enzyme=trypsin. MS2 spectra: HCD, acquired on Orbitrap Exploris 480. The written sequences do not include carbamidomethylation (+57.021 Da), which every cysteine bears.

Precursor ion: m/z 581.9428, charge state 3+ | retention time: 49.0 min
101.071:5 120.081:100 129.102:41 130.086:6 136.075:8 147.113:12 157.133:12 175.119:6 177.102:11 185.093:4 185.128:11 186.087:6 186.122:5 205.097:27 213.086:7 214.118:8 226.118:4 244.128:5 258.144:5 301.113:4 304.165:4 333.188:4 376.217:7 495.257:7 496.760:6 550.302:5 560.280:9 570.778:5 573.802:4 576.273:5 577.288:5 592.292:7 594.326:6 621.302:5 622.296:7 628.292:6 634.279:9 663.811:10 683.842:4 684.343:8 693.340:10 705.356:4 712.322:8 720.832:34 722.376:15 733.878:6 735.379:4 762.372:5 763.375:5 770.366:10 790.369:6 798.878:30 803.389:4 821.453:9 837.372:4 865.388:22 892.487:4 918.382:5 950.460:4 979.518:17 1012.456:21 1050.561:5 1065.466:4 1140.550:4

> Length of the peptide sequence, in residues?
Peptide length = 16 residues.

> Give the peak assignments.
147.113 [y1 +K] | 376.217 [y3 +TQ] | 592.292 [y5 +SE] | 693.340 [y6 +T] | 865.388 [y8 +GD] | 1012.456 [y9 +F] | 1140.550 [y10 +K] | 570.778 [y10 2+] | 628.292 [y11 2+ +D] | 663.811 [y12 2+ +A] | 720.832 [y13 2+ +N] | 770.366 [y14 2+ +V] | 798.878 [y15 2+ +G] | 205.097 [b2 +FG] | 304.165 [b3 +V] | 129.102 [y1-H2O] | 130.086 [y1-NH3] | 258.144 [y2-NH3] | 244.128 [y4-H2O 2+] | 712.322 [y13-NH3 2+] | 177.102 [a2] | 576.273 [precursor-NH3 3+] | 186.087 [internal NA] | 186.122 [internal VN-CO] | 214.118 [internal VN] | 301.113 [internal NAD] | 101.071 [imm Q] | 120.081 [imm F]

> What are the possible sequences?
FGVNADKFGDTSETQK
Chance of being right: 0.99

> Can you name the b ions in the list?
b2 and b3.

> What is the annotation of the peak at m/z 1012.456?
The ion y9 accounts for m/z 1012.456: the last 9 residues (FGDTSETQK), charge 1+.